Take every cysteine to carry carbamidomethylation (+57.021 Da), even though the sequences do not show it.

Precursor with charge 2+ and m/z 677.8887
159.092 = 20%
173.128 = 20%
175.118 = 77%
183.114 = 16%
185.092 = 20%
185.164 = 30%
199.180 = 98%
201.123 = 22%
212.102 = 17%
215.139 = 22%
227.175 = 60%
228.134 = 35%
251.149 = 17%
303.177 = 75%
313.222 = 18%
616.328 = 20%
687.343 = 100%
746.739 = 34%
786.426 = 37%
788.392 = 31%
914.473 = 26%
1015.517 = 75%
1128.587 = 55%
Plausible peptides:
* LLLGGLTPTADQR, high
Calculated mass: 1353.7616 Da | Precursor mass error: +0.9 ppm | Explained intensity: 68% | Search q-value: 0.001 | Neutral mass: 1353.763 Da | Stretches of unproven order: G4-L6, P8-D11
Fragment matches:
175.118,y1+
199.180,a2+
215.139,int. LT
227.175,b2+
228.134,int. LGG
303.177,y2+
687.343,y6+
788.392,y7+
1015.517,y10+
1128.587,y11+

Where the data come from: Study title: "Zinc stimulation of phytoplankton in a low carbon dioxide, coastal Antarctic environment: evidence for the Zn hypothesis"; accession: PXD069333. Digestion of the proteins employed trypsin. MS used: Orbitrap Fusion.